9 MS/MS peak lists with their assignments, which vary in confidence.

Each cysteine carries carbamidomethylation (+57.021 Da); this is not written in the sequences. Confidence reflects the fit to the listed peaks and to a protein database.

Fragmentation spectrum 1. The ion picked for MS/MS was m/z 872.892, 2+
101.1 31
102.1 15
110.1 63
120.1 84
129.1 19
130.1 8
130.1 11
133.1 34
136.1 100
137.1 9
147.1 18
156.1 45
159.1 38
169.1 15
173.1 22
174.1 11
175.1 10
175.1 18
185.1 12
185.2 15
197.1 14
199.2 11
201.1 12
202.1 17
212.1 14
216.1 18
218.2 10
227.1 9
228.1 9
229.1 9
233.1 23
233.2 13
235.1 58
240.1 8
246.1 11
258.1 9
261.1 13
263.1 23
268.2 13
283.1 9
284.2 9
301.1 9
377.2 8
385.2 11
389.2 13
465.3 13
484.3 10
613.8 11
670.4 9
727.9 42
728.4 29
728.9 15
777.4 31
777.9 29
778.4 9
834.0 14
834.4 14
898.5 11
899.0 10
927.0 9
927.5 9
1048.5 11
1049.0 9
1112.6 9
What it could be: no reliable match

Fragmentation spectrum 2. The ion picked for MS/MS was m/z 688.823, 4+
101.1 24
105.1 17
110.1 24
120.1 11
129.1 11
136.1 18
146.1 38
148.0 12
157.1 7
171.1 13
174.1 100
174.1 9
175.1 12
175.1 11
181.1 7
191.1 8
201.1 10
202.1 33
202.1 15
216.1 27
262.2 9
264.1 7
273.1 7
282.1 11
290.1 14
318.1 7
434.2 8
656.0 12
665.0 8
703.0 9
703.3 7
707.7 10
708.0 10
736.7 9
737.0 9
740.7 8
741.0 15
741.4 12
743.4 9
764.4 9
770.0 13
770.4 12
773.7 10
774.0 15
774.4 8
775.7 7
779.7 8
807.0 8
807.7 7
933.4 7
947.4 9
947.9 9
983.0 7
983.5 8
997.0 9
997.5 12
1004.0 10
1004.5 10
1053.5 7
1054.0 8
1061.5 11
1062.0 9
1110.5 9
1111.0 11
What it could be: no peptide assigned

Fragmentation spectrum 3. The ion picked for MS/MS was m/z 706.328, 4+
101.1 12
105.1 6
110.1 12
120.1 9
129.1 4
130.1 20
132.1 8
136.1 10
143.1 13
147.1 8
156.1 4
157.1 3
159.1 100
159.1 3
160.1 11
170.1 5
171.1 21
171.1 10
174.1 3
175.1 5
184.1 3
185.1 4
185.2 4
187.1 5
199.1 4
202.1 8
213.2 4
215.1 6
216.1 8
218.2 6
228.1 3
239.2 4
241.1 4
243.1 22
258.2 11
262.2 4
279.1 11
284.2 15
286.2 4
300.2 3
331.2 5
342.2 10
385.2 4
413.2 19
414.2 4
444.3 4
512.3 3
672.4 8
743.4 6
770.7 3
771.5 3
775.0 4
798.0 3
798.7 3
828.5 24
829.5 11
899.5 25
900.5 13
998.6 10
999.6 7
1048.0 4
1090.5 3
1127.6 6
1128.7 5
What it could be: unknown

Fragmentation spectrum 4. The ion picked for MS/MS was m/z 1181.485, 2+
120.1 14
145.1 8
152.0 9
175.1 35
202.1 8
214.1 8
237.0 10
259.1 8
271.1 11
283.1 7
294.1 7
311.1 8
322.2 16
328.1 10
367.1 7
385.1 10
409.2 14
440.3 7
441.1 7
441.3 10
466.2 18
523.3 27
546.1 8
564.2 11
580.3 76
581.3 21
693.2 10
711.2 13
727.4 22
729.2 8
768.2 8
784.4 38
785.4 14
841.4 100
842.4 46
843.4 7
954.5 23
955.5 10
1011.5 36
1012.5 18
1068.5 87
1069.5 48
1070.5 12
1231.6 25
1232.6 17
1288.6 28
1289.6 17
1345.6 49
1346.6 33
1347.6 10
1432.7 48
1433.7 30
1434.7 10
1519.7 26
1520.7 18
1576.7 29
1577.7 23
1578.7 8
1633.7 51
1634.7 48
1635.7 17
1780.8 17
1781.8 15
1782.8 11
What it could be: unidentified

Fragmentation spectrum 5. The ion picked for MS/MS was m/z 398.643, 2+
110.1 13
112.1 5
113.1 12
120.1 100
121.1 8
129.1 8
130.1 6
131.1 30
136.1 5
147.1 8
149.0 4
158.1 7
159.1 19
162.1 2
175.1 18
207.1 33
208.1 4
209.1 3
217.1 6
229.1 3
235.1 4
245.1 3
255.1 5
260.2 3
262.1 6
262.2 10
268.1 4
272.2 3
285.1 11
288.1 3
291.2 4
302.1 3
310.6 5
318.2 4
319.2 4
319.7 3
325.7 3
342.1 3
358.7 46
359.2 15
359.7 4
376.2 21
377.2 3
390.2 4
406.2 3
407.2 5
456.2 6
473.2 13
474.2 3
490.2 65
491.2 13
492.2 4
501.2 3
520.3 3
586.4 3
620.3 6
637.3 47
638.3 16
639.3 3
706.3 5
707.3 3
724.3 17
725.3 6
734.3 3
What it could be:
1. AST[+79.9663]GAT[+79.9663]K isolated at M+1 [90%]
Intensity explained: 23%
Residues whose order the peaks leave open: G4-T6
Ions assigned:
| m/z | ion |
|---|---|
| 147.1 | y1 +K |
| 456.2 | y4 +GAT[+79.9663] |
| 637.3 | y5 +T[+79.9663] |
| 724.3 | y6 +S |
| 159.1 | b2 +AS |
| 129.1 | y1-18 |
| 131.1 | a2 |
| 638.3 | y5 13C |
| 725.3 | y6 13C |

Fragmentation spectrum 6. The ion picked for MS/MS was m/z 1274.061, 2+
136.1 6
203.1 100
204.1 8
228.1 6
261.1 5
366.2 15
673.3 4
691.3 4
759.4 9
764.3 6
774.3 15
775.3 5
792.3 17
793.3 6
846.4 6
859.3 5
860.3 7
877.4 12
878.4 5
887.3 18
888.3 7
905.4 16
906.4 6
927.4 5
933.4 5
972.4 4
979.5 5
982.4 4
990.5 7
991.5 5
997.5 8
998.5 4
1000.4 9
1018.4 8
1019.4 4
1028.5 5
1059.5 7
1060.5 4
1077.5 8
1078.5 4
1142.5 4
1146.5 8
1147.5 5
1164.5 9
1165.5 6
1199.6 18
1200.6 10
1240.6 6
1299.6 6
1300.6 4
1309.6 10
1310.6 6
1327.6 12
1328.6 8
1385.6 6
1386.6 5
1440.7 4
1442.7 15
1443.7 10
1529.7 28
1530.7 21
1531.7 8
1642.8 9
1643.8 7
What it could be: no peptide assigned

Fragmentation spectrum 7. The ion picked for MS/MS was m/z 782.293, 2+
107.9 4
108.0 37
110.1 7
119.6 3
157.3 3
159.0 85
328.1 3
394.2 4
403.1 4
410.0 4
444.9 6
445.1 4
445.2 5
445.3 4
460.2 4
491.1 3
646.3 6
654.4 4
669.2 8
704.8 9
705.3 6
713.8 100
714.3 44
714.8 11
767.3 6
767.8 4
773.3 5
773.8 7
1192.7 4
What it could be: none found

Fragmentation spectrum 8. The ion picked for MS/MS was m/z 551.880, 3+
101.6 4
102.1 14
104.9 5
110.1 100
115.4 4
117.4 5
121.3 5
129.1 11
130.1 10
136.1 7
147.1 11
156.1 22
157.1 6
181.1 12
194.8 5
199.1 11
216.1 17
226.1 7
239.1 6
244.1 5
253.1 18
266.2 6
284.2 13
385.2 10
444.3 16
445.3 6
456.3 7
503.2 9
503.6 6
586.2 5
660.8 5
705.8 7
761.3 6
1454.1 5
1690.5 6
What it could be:
1. RRS[+79.9663]LS[+79.9663]MDDSCHK isolated at M+2 [75%]
2. RRS[+79.9663]LSMDDS[+79.9663]CHK isolated at M+2 [10%]
3. RRSLS[+79.9663]MDDS[+79.9663]CHK isolated at M+2 [10%]
Localization is not certain.
Ions assigned (first sequence):
| m/z | ion |
|---|---|
| 147.1 | y1 +K |
| 284.2 | y2 +H |
| 444.3 | y3 +C |
| 761.3 | y6 +DDS |
| 503.6 | b7^2 |
| 129.1 | a1 or y1-18 |
| 110.1 | H immonium |
| 445.3 | y3 13C |

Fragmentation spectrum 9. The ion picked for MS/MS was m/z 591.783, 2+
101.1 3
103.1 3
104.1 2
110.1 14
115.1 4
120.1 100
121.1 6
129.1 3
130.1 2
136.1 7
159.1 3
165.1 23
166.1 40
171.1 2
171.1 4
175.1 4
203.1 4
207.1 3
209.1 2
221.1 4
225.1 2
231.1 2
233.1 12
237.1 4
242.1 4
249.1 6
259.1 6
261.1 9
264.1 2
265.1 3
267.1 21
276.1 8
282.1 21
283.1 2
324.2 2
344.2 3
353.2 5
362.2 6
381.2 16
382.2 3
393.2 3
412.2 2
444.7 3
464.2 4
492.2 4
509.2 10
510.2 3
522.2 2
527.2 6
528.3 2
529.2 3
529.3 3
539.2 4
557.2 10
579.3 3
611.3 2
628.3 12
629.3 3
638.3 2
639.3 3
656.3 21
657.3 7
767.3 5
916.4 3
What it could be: no peptide assigned

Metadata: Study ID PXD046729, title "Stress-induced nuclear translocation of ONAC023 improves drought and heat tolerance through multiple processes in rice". The sample was sourced from Oryza sativa. The study asks how the rice NAC transcription factor ONAC023 is moved into the nucleus under drought and heat stress. Anti-FLAG immunoprecipitation followed by mass spectrometry was done on seedlings of a line overexpressing FLAG-tagged ONAC023 and on wild-type seedlings, after drought or heat stress, in two repeats, to find interacting proteins. Instrument: LTQ Orbitrap Velos. Fragment tolerance: 0.5 m/z.